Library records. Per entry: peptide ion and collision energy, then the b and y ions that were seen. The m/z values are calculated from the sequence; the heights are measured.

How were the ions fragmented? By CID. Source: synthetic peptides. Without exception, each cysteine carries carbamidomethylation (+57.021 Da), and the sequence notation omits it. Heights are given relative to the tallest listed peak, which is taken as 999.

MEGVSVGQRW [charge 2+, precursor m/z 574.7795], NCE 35
1. 205.0972 | 50 y1
2. 261.0904 | 250 b2
3. 318.1118 | 200 b3
4. 361.1983 | 70 y2
5. 416.2272 | 20 y7^2
6. 417.1802 | 280 b4
7. 444.7379 | 30 y8^2
8. 472.7346 | 230 b9^2
9. 489.2568 | 70 y3
10. 504.2122 | 60 b5
11. 509.2592 | 50 y9^2
12. 546.2783 | 749 y4
13. 603.2807 | 110 b6
14. 645.3467 | 220 y5
15. 660.3021 | 20 b7
16. 732.3787 | 999 y6
17. 788.3607 | 20 b8
18. 831.4471 | 50 y7
19. 888.4686 | 410 y8
20. 944.4619 | 110 b9
21. 1017.5112 | 30 y9

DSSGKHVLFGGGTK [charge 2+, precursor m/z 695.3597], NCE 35
1. 248.1605 | 20 y2
2. 305.1819 | 30 y3
3. 347.1198 | 20 b4
4. 362.2034 | 40 y4
5. 419.2249 | 220 y5
6. 458.2560 | 110 y9^2
7. 475.2147 | 60 b5
8. 486.2509 | 10 b9^2
9. 522.3035 | 40 y10^2
10. 543.2723 | 10 b11^2
11. 550.8142 | 140 y11^2
12. 566.2933 | 340 y6
13. 594.3302 | 539 y12^2
14. 612.2736 | 30 b6
15. 622.3069 | 120 b13^2
16. 637.8462 | 959 y13^2
17. 679.3774 | 460 y7
18. 711.3420 | 180 b7
19. 778.4457 | 390 y8
20. 824.4261 | 180 b8
21. 915.5047 | 999 y9
22. 971.4945 | 170 b9
23. 1028.5160 | 40 b10
24. 1043.5996 | 20 y10
25. 1085.5375 | 30 b11
26. 1100.6211 | 40 y11
27. 1142.5588 | 30 b12
28. 1243.6066 | 40 b13

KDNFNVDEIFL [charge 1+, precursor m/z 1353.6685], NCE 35
1. 505.2405 | 59 b4
2. 619.2834 | 118 b5
3. 718.3519 | 411 b6
4. 735.3923 | 29 y6
5. 833.3788 | 676 b7
6. 849.4352 | 59 y7
7. 962.4214 | 353 b8
8. 996.5037 | 59 y8
9. 1075.5055 | 999 b9
10. 1110.5466 | 88 y9
11. 1222.5739 | 323 b10